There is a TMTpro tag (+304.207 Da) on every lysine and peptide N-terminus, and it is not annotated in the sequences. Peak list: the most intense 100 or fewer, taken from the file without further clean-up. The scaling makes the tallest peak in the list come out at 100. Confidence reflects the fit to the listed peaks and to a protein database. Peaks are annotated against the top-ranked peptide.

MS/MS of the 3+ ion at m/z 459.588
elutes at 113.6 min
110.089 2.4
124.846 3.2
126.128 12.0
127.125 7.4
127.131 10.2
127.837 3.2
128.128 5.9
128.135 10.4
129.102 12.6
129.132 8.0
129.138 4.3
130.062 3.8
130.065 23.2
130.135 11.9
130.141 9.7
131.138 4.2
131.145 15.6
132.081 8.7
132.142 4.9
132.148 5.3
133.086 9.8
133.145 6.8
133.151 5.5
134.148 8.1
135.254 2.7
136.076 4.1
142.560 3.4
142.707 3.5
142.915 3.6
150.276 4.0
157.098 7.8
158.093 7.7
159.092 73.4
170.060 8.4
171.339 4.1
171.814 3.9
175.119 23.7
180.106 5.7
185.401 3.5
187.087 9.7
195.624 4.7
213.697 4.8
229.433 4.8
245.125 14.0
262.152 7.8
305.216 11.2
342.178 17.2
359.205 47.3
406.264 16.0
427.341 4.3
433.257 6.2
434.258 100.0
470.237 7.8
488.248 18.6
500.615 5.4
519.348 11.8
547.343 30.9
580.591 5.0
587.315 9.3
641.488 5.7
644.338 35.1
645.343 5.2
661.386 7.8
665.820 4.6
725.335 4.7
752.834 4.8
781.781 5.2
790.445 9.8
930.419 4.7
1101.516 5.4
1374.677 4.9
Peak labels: [(175.12, "y1+"), (262.15, "y2+"), (359.21, "y3+"), (180.11, "y3++"), (488.25, "y4+"), (587.32, "y5+"), (644.34, "y6+"), (434.26, "b1+"), (547.34, "b2+"), (790.45, "b4+"), (158.09, "y1-NH3+"), (245.13, "y2-NH3+"), (342.18, "y3-NH3+"), (470.24, "y4-H2O+"), (406.26, "a1+"), (519.35, "a2+"), (129.10, "internal GV-CO"), (157.10, "internal GV"), (159.09, "immonium W"), (305.22, "whole tag"), (126.13, "reporter ion"), (127.13, "reporter ion"), (127.13, "reporter ion"), (128.13, "reporter ion"), (128.14, "reporter ion"), (129.13, "reporter ion"), (129.14, "reporter ion"), (130.14, "reporter ion"), (130.14, "reporter ion"), (131.14, "reporter ion"), (131.15, "reporter ion"), (132.14, "reporter ion"), (132.15, "reporter ion"), (133.15, "reporter ion"), (133.15, "reporter ion"), (134.15, "reporter ion"), (645.34, "y6+ isotope")]
Proposed sequence: EIWGVEPSR (very strong, 99%)
Modifications: only the fixed ones | Chemical formula: C56[13C]7H98N14[15N]2O18 | Bonds covered: 8 of 8 | Residues the ladder does not order: none

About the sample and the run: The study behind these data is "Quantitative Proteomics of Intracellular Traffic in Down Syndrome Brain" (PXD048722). The material is from Mus musculus. The study asks whether chronic fluoxetine treatment in young adulthood changes the synaptic proteome of the cerebral cortex in the Ts65Dn Down syndrome mouse model compared with euploid littermates. Male trisomic and euploid mice received fluoxetine or water from 28 to 88 days of age (4 per group), and synaptic fractions were compared by multiplexed quantitative proteomics. Experimental condition: strain: Ts65Dn x B6C3F1 offspring; material: cerebral cortex synaptic fraction; extract: Triton-insoluble synaptic fraction. The protease used was trypsin. Run on Orbitrap Fusion.